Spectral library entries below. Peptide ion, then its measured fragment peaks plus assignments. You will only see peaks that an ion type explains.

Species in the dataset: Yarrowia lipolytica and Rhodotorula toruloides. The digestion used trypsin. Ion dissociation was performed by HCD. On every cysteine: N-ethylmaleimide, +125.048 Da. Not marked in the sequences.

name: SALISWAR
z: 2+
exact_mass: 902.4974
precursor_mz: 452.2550
#Peak m/z,I,Annotation
131.0803,25.71,a2
159.0751,21.48,b2
173.1280,3.11,internal IS-CO
175.1177,8.20,y1
199.1792,18.84,internal LI-CO
201.1222,3.43,internal IS
227.1742,4.82,internal LI
246.1548,3.34,y2
254.1481,5.29,b3-H2O
272.1591,26.22,b3
432.2337,10.30,y3
519.2659,100.00,y4
632.3492,75.29,y5
745.4340,43.09,y6
Confidence: confident

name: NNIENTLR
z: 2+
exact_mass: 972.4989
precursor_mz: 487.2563
#Peak m/z,I,Annotation
175.1179,9.91,y1
201.0972,5.08,a2
211.0813,2.23,b2-H2O
212.0655,19.84,b2-NH3
229.0921,43.97,b2
288.2018,5.95,y2
325.1494,8.51,b3-NH3
342.1764,10.72,b3
389.2498,8.35,y3
478.7426,11.82,prec-NH3²⁺
503.2928,40.48,y4
614.3247,16.76,y5-H2O
615.3088,4.55,y5-NH3
632.3352,100.00,y5
745.4189,62.01,y6
842.4351,6.43,y7-NH3
859.4627,5.16,y7
Confidence: confident

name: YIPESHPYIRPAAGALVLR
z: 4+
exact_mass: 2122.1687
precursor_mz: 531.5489
#Peak m/z,I,Annotation
110.0710,2.55,imm H
136.0754,25.10,imm Y
175.1185,1.92,y1
199.1077,2.17,internal PE-CO
225.0985,2.22,internal SH
227.1027,2.55,internal PE
249.1597,27.44,a2
277.1544,5.00,b2
451.1933,4.49,internal PESH
462.5128,11.71,y17⁴⁺
462.7620,2.61,y17⁴⁺ 13C
466.2851,5.38,y13³⁺
511.9709,2.41,y14³⁺
540.9825,5.29,y15³⁺
568.8671,1.95,y11²⁺
583.9967,4.62,y16³⁺
616.3477,100.00,y17³⁺
650.3978,2.95,y12²⁺
698.9242,50.15,y13²⁺
767.4520,4.60,y14²⁺
810.9689,13.53,y15²⁺
867.5332,1.99,y9
875.4885,4.57,y16²⁺
Confidence: confident